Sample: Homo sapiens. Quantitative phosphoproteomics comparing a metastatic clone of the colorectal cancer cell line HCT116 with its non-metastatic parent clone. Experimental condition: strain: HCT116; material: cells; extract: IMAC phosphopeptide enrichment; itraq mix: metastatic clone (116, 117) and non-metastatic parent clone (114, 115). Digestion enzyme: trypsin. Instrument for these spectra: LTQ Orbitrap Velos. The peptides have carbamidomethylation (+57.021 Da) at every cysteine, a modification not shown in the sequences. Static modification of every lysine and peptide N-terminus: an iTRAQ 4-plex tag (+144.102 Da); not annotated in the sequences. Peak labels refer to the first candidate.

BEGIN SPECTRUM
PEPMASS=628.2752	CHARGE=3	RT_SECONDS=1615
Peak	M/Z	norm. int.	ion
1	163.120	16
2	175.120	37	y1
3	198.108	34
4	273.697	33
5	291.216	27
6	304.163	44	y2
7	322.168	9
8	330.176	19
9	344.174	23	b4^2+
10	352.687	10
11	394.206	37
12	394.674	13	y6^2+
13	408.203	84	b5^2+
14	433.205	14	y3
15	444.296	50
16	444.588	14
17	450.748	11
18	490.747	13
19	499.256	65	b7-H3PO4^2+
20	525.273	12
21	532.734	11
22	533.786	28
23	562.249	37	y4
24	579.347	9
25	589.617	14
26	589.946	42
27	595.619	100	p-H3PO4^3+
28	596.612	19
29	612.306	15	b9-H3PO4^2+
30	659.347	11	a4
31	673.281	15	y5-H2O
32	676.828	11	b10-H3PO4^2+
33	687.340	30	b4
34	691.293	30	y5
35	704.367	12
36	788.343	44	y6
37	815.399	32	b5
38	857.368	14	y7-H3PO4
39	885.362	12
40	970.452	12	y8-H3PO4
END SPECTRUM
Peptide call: RPCEQIS[Phospho]PEEEER, probability 99%
Modified residues: phosphorylation on S7 | Calculated mass: 1881.8050 Da | Precursor error: -0.6 ppm | Intensity explained: 59% | Backbone bonds with an ion: 8 of 12 | Protein match: Fos-related antigen 1 (FOSL1, P15407) | Protein positions: 95-107 | Taxon: Homo sapiens | Order not fixed by the main ion series: R1-E4, I6-S7